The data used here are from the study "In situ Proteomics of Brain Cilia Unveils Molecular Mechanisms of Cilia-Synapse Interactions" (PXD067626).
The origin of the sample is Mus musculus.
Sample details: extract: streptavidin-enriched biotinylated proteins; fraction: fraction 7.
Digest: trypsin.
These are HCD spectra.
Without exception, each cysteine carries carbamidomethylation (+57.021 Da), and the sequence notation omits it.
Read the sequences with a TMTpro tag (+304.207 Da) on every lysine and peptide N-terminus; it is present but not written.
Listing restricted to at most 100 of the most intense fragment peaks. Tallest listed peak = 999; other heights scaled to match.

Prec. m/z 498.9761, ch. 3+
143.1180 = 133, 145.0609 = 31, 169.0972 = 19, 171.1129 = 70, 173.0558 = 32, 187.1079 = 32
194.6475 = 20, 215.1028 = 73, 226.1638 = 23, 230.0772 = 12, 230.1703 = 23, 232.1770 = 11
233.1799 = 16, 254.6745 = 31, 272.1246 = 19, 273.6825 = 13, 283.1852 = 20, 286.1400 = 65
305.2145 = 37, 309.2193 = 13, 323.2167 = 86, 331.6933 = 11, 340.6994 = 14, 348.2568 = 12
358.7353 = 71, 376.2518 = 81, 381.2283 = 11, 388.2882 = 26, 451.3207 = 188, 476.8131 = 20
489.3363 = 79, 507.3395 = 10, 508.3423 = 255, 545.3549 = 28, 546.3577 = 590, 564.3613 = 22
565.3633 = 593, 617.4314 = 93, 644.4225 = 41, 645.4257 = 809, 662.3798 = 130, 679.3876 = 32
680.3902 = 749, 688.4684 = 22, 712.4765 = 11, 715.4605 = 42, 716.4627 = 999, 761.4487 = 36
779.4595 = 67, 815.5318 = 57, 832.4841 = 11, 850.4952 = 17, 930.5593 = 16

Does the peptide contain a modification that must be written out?
No, none to report.

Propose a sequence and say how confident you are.
ALGVAVDGGK - 99%

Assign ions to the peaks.
716.4627 is b5 | 645.4257 is b4 | 680.3902 is y4 | 565.3633 is y3 | 546.3577 is b3 | 508.3423 is y2 | 451.3207 is y1 | 143.1180 is internal-LG-28 | 662.3798 is y4-18 | 617.4314 is a4 | 376.2518 is b1 | 489.3363 is b2 | 215.1028 is internal-VD | 171.1129 is internal-LG | 779.4595 is y5 | 286.1400 is internal-AVD | 815.5318 is b6 | 305.2145 is cleaved tag | 761.4487 is y5-18 | 187.1079 is internal-VD-28 | 173.0558 is internal-DG | 254.6745 is y2^2 | 145.0609 is internal-DG-28 | 226.1638 is y1^2 | 688.4684 is a5 | 283.1852 is y3^2 | 272.1246 is internal-VDG | 850.4952 is y6 | 930.5593 is b7 | 340.6994 is y4^2 | 230.0772 is internal-DGG | 348.2568 is a1 | 381.2283 is y5-18^2 | 832.4841 is y6-18 | 331.6933 is y4-18^2

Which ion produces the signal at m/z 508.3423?
That peak, m/z 508.3423, is y2: the last 2 residues (GK), charge 1+.

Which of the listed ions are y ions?
y1, y2, y3, y4, y5 and y6.

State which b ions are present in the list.
b1, b2, b3, b4, b5, b6 and b7.